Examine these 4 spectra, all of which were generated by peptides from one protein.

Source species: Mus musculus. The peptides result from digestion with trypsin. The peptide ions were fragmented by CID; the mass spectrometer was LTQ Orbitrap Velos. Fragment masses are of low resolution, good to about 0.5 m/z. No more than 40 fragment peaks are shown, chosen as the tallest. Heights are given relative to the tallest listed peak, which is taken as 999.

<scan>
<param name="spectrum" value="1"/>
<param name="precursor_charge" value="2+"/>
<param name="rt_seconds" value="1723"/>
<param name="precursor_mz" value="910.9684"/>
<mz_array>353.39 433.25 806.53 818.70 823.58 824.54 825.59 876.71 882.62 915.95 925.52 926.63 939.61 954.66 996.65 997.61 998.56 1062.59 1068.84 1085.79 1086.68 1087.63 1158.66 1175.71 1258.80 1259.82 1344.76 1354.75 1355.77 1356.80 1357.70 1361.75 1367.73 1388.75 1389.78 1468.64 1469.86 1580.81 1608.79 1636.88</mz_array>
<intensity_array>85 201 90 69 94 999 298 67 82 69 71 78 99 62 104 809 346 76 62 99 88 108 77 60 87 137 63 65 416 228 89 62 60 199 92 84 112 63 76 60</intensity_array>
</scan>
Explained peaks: y3 +FTR[Label:13C(6)15N(4)] at 433.25 | y6 +YVE at 824.54 | y7 +D at 939.61 | y8 +F at 1086.68 | y10 +TA at 1258.80 | y11 +P at 1355.77 | b3 +GR[Label:13C(6)15N(4)]E at 353.39 | b8 at 882.62 | b9 +D at 997.61 | b11 +YV at 1259.82 | b12 +E at 1388.75 | b14 +FT at 1636.88 | y6-H2O at 806.53 | y13-NH3 at 1580.81 | y6 13C at 825.59 | b9 13C at 998.56 | y11 13C at 1356.80 | b12 13C at 1389.78
Peptide: GR[Label:13C(6)15N(4)]ELPTAFDYVEFTR[Label:13C(6)15N(4)]
Estimated probability: 99%

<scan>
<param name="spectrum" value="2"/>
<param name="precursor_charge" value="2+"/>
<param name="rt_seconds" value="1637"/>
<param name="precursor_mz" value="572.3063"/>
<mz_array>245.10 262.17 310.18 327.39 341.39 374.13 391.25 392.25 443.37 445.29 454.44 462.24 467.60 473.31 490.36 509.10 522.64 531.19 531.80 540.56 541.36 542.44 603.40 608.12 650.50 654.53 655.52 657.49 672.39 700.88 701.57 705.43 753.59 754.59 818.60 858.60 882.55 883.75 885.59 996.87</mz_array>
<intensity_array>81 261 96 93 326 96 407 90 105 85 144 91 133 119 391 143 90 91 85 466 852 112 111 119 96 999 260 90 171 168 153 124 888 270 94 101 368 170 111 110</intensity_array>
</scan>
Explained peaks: y2 +WK[Label:13C(6)15N(2)] at 341.39 | y3 +L at 454.44 | y4 +S at 541.36 | y5 +I at 654.53 | y6 +V at 753.59 | y7 +E at 882.55 | b2 +M[Oxidation]N at 262.17 | b3 +E at 391.25 | b4 +V at 490.36 | b5 +I at 603.40 | b2-NH3 at 245.10 | b3-NH3 at 374.13 | b4-NH3 at 473.31 | b6-H2O at 672.39 | b3 13C at 392.25 | y4 13C at 542.44 | y5 13C at 655.52 | y6 13C at 754.59 | y7 13C at 883.75
Peptide: M[Oxidation]NEVISLWK[Label:13C(6)15N(2)]
Estimated probability: 99%

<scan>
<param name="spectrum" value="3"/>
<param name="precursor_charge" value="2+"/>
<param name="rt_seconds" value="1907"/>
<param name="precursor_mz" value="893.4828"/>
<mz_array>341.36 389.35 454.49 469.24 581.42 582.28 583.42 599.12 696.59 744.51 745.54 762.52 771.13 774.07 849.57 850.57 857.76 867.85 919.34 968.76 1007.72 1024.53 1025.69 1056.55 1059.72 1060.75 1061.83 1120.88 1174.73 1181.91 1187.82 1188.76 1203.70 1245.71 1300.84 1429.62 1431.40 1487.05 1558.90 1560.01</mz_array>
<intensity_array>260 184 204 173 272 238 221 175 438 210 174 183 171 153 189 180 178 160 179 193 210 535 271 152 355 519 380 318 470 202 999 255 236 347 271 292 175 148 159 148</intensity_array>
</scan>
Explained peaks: y3 +GEK[Label:13C(6)15N(2)] at 341.36 | y4 +L at 454.49 | y6 +LE at 696.59 | y9 +QSL at 1024.53 | y10 +Y at 1187.82 | y11 +L at 1300.84 | y12 +E at 1429.62 | y13 +E at 1558.90 | b6 at 762.52 | b10 at 1203.70 | y9-NH3 at 1007.72 | y13-H2O++ at 771.13 | b4-NH3 at 469.24 | b5-H2O at 581.42 | b6-H2O at 744.51 | y9 13C at 1025.69 | y10 13C at 1188.76 | y13 13C at 1560.01
Peptide: QVEELYQSLLELGEK[Label:13C(6)15N(2)]
Estimated probability: 99%

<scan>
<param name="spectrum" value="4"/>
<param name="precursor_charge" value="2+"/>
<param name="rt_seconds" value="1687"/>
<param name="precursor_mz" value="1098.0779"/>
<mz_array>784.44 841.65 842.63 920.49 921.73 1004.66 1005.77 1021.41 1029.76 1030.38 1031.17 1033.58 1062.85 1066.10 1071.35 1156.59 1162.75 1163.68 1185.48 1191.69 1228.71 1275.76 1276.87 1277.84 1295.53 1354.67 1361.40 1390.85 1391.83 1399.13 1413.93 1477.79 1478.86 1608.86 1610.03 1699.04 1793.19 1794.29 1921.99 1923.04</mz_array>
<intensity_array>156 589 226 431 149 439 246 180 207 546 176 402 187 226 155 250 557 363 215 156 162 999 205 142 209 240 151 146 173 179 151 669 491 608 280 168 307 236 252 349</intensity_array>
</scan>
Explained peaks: y7 at 784.44 | y8 +G at 841.65 | y9 +Y at 1004.66 | y11 +SA at 1162.75 | y12 +L at 1275.76 | y13 +D at 1390.85 | y14 +S at 1477.79 | y15 +M at 1608.86 | y17 +AL at 1793.19 | y18 +E at 1921.99 | y19++ +H at 1030.38 | b8 at 920.49 | b9 +L at 1033.58 | b11 +SA at 1191.69 | b12 +Y at 1354.67 | y8 13C at 842.63 | y9 13C at 1005.77 | y11 13C at 1163.68 | y12 13C at 1276.87 | y14 13C at 1478.86 | y15 13C at 1610.03 | y17 13C at 1794.29 | y18 13C at 1923.04
Peptide: K[Label:13C(6)15N(2)]HEALMSDLSAYGSSIQALR[Label:13C(6)15N(4)]
Estimated probability: 99%

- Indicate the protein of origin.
  Spectrin alpha chain, non-erythrocytic 1 (Sptan1, P16546).